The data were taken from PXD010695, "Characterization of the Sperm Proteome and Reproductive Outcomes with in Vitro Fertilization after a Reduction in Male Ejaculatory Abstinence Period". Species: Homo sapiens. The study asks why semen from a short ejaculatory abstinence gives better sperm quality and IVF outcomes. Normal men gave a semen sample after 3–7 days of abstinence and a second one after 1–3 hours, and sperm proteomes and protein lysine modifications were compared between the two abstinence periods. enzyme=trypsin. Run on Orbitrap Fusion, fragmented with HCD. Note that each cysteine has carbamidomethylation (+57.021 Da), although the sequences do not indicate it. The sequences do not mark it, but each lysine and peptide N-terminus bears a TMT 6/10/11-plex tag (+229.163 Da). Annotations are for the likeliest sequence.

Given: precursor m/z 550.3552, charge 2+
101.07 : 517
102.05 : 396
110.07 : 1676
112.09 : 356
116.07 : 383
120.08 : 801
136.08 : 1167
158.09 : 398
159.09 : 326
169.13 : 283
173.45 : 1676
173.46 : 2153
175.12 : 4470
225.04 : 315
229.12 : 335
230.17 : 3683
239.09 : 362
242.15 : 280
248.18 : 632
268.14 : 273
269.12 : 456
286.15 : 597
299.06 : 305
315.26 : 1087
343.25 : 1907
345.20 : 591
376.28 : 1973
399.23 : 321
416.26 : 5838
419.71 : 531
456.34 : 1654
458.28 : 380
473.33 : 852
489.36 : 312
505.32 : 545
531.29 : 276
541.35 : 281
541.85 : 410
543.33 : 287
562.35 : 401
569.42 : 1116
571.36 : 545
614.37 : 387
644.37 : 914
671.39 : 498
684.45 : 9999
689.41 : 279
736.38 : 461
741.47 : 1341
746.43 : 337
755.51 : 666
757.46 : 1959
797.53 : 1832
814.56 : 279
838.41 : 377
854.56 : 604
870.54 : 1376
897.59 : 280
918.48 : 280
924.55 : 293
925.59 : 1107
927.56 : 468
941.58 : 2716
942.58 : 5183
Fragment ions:
y1: 175.12
y3: 416.26
y4: 531.29
y5: 644.37
y6: 757.46
b1: 343.25
b2: 456.34
b3: 569.42
b4: 684.45
b5: 797.53
b6: 925.59
y1-NH3: 158.09
y2-NH3: 286.15
y3-NH3: 399.23
a1: 315.26
a6: 897.59
prec-H2O(2+): 541.35
int LD: 229.12
int LQ: 242.15
imm(Q): 101.07
imm(R-NH3): 112.09
tag ion: 230.17
Peptide matches:
  ILLDLQR 99%
Modifications: only the fixed ones; Formula: C47[13C]4H91N12[15N]O13; Calculated monoisotopic mass: 1098.6964 Da; Mass error: -0.5 ppm; Bonds covered: 6 of 6; Precursor neutral mass: 1098.696 Da